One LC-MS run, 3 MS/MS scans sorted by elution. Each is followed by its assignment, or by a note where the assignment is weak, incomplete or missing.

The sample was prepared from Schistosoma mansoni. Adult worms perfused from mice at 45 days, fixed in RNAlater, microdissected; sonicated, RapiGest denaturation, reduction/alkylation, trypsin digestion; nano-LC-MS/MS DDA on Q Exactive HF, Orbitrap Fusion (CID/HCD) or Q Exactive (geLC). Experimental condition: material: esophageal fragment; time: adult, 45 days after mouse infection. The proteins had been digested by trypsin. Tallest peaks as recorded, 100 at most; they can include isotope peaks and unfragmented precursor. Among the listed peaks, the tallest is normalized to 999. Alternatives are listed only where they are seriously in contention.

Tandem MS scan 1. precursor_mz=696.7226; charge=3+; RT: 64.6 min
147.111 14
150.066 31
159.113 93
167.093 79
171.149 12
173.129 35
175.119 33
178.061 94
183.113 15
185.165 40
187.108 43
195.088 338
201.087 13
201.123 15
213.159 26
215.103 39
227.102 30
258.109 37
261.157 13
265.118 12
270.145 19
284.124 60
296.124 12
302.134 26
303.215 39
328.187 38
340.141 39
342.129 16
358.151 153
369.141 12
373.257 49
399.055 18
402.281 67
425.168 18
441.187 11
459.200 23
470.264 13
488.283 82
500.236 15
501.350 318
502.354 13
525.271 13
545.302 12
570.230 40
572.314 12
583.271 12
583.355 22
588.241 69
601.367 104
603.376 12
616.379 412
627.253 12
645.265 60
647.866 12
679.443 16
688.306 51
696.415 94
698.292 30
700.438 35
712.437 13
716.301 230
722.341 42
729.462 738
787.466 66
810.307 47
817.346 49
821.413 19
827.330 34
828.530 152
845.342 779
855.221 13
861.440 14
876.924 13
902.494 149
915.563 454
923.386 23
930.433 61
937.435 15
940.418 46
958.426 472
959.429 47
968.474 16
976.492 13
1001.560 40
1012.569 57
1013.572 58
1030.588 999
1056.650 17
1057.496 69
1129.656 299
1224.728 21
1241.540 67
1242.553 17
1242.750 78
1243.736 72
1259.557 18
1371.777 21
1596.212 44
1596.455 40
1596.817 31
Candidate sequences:
1. SVTVTSELNTVIDKLQVNK (0.50)
2. other (0.50)
Neutral mass: 2087.146 Da
Annotation: y6 (729.46), y5 (601.37), a2 (159.11), y4 (488.28), b2 (187.11), b3-H2O (270.15), y9 (1056.65), y1 (147.11), b5-H2O (470.26), y2 (261.16), y6-NH3 (712.44)
Further peaks fit a co-eluting peptide: GHYTEGAELVDSVLDVVRK/3 at m/z 696.36, with b2 (195.09), y2 (303.22), b3 (358.15), y3 (402.28), b4 (459.20), y4 (501.35), b5 (588.24), y5 (616.38), b6 (645.27), b7 (716.30), y7 (828.53), b8 (845.34), y8 (915.56), b9 (958.43), y9 (1030.59), b10 (1057.50), y10 (1129.66), y11 (1242.75), b12 (1259.56), y12 (1371.78)

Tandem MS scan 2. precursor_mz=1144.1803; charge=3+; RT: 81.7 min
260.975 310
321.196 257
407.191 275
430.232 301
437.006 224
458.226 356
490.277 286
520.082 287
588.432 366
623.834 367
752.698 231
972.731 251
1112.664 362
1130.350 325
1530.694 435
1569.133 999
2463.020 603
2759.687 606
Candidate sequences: unidentified
Neutral mass: 3429.519 Da

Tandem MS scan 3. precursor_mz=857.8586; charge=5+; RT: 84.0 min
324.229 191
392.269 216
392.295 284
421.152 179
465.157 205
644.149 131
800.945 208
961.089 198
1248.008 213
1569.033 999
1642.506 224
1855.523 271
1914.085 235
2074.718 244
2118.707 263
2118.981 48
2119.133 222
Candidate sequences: no peptide assigned
Neutral mass: 4284.257 Da